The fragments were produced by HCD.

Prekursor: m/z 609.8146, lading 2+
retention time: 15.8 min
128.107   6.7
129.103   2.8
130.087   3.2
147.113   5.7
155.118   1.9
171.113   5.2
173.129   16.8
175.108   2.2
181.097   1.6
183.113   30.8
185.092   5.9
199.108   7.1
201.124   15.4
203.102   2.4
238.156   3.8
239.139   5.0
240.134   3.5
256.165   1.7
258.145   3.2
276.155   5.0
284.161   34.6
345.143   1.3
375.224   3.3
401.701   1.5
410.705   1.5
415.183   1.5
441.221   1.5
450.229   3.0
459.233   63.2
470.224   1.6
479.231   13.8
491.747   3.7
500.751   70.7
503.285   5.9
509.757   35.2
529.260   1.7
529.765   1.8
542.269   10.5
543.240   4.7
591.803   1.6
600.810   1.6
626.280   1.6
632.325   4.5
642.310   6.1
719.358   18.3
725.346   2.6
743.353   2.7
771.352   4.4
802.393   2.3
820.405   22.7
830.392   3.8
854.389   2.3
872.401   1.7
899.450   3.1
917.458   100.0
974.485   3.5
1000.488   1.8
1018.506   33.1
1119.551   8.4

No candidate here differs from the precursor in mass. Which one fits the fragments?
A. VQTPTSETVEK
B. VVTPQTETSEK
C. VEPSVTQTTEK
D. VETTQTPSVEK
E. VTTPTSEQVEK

E

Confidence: very high
Peak assignments: 129.103 y1-H2O; 130.087 y1-NH3; 147.113 y1; 171.113 int(TP-CO); 173.129 a2; 175.108 int(TT-CO); 181.097 int(TP-H2O); 183.113 b2-H2O; 185.092 int(TT-H2O); 199.108 int(TP); 201.124 b2; 203.102 int(TT); 258.145 y2-H2O; 276.155 y2; 284.161 b3-H2O; 345.143 int(SEQ); 375.224 y3; 401.701 y7-H2O(2+); 410.705 y7(2+); 415.183 int(PTSE); 450.229 y8-H2O(2+); 459.233 y8(2+); 500.751 y9-H2O(2+); 503.285 y4; 509.757 y9(2+); 543.240 int(PTSEQ); 600.810 p-H2O(2+); 632.325 y5; 642.310 int(PTSEQV); 719.358 y6; 802.393 y7-H2O; 820.405 y7; 899.450 y8-H2O; 917.458 y8; 1000.488 y9-H2O; 1018.506 y9; 1119.551 y10